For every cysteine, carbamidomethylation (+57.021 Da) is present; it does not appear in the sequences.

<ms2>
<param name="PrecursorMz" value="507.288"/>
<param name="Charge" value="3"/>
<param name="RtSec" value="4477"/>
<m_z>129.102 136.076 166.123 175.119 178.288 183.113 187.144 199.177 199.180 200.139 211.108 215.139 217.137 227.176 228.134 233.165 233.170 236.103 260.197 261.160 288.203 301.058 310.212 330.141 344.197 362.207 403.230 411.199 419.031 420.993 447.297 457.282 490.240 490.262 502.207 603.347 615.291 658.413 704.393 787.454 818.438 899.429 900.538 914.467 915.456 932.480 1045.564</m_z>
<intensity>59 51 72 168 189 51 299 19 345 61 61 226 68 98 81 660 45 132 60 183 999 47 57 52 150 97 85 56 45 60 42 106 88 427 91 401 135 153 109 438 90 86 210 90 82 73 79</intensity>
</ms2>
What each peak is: 175.119 [y_1]; 288.203 [y_2]; 403.230 [y_3]; 490.262 [y_4]; 603.347 [y_5]; 704.393 [y_6]; 818.438 [y_7]; 932.480 [y_8]; 1045.564 [y_9]; 261.160 [b_2]; 362.207 [b_3]; 914.467 [y_8-H2O]; 915.456 [y_8-NH3]; 344.197 [b_3-H2O]; 457.282 [b_4-H2O]; 233.165 [a_2]; 187.144 [internal-IT-CO]; 199.180 [internal-II-CO]; 200.139 [internal-IN-CO]; 215.139 [internal-IT]; 227.176 [internal-II]; 228.134 [internal-IN]; 330.141 [internal-NNT]
Shortlist:
* FITIINNTLSDIR, probability 99%
Modifications: none; Chemical formula: C68H114N18O21; Calculated mass: 1518.8406 Da; Intensity explained: 68%; Precursor neutral mass: 1518.842 Da; Stretches of unproven order: F1-I2

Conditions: Origin (species): Escherichia coli. Experimental condition: run type: fraction series; strain: K12; material: affinity pull-down eluate from cell lysate; genotype: SPA-tagged nusG; treatment: anti-FLAG pull-down, bait NusG; extract: sulfo-SDA crosslinked tryptic peptides, peptide size exclusion fraction; fraction: SEC fraction 10. The digesting enzyme was trypsin. Instrument = Orbitrap Fusion Lumos.